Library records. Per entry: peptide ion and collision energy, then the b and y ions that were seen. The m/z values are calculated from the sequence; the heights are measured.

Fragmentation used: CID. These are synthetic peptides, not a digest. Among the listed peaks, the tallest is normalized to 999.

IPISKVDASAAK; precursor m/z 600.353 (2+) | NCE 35
- 211.1441|40 [b2]
- 324.2282|20 [b3]
- 411.2602|30 [b4]
- 438.7429|30 [y9²⁺]
- 447.2562|120 [y5]
- 491.7820|10 [b10²⁺]
- 495.2849|100 [y10²⁺]
- 527.3006|10 [b11²⁺]
- 539.3552|60 [b5]
- 543.8113|999 [y11²⁺]
- 562.2831|50 [y6]
- 638.4236|20 [b6]
- 661.3515|150 [y7]
- 753.4505|80 [b7]
- 789.4465|70 [y8]
- 824.4876|10 [b8]
- 876.4785|240 [y9]
- 911.5197|10 [b9]
- 982.5568|20 [b10]
- 989.5626|130 [y10]
- 1053.5939|50 [b11]
- 1086.6154|30 [y11]

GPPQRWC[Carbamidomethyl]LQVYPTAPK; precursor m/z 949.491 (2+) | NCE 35
- 315.2027|20 [y3]
- 416.2504|20 [y4]
- 498.2476|10 [b8²⁺]
- 513.3031|310 [y5]
- 536.2939|30 [b5]
- 562.2769|20 [b9²⁺]
- 611.8111|70 [b10²⁺]
- 676.3665|200 [y6]
- 681.8474|20 [y11²⁺]
- 693.3428|60 [b11²⁺]
- 722.3733|70 [b6]
- 741.8692|40 [b12²⁺]
- 759.8979|20 [y12²⁺]
- 775.4349|70 [y7]
- 792.3930|50 [b13²⁺]
- 823.9272|20 [y13²⁺]
- 827.9116|120 [b14²⁺]
- 872.4536|60 [y14²⁺]
- 876.4379|60 [b15²⁺]
- 882.4039|60 [b7]
- 903.4935|180 [y8]
- 920.9800|90 [y15²⁺]
- 995.4880|70 [b8]
- 1016.5775|40 [y9]
- 1123.5465|110 [b9]
- 1176.6082|40 [y10]
- 1222.6150|440 [b10]
- 1362.6875|50 [y11]
- 1385.6783|999 [b11]
- 1583.7787|80 [b13]
- 1646.8472|10 [y13]
- 1654.8159|370 [b14]
- 1743.8999|10 [y14]

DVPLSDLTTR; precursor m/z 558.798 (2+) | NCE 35
- 215.1026|20 [b2]
- 451.7507|999 [y8²⁺]
- 605.3253|10 [y5]
- 692.3574|20 [y6]
- 902.4942|110 [y8]

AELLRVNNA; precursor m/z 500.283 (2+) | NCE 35
- 201.0870|444 [b2]
- 204.0979|151 [y2]
- 314.1711|343 [b3]
- 318.1408|222 [y3]
- 398.7374|61 [b7²⁺]
- 400.2429|585 [y7²⁺]
- 417.2092|282 [y4]
- 427.2551|293 [b4]
- 455.7589|827 [b8²⁺]
- 464.7642|202 [y8²⁺]
- 573.3104|565 [y5]
- 583.3562|464 [b5]
- 682.4246|545 [b6]
- 686.3944|666 [y6]
- 796.4676|454 [b7]
- 799.4785|999 [y7]

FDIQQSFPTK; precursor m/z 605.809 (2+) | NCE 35
- 248.1605|70 [y2]
- 263.1026|230 [b2]
- 345.2133|999 [y3]
- 376.1867|180 [b3]
- 418.2191|40 [y7²⁺]
- 474.7611|480 [y8²⁺]
- 492.2816|619 [y4]
- 504.2453|190 [b4]
- 579.3137|569 [y5]
- 632.3038|190 [b5]
- 707.3723|699 [y6]
- 719.3359|220 [b6]
- 835.4308|649 [y7]
- 866.4043|370 [b7]
- 948.5149|340 [y8]
- 963.4570|30 [b8]
- 1063.5419|70 [y9]
- 1064.5048|80 [b9]